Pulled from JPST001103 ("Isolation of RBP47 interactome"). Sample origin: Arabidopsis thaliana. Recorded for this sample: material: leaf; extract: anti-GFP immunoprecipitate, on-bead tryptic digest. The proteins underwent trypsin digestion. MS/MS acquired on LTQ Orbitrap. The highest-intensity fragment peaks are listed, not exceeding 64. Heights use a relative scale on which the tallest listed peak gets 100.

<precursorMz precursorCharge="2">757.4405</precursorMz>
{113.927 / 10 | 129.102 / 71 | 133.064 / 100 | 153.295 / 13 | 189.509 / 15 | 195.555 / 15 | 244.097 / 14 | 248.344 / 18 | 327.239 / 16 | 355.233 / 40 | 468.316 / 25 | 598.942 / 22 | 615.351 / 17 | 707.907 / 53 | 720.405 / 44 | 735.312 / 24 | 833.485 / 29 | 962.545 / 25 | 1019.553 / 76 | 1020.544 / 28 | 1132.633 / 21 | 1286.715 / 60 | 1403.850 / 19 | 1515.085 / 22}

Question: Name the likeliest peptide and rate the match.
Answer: VKGPLGELALTYPR
ID confidence: very high, 99%
Runners-up: none close

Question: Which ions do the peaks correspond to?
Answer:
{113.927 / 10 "unassigned" | 129.102 / 71 "unassigned" | 133.064 / 100 "unassigned" | 153.295 / 13 "unassigned" | 189.509 / 15 "unassigned" | 195.555 / 15 "unassigned" | 244.097 / 14 "unassigned" | 248.344 / 18 "unassigned" | 327.239 / 16 "unassigned" | 355.233 / 40 "unassigned" | 468.316 / 25 "unassigned" | 598.942 / 22 "unassigned" | 615.351 / 17 "y11++" | 707.907 / 53 "y13++" | 720.405 / 44 "y6" | 735.312 / 24 "unassigned" | 833.485 / 29 "y7" | 962.545 / 25 "y8" | 1019.553 / 76 "y9" | 1020.544 / 28 "unassigned" | 1132.633 / 21 "y10" | 1286.715 / 60 "y12" | 1403.850 / 19 "unassigned" | 1515.085 / 22 "unassigned"}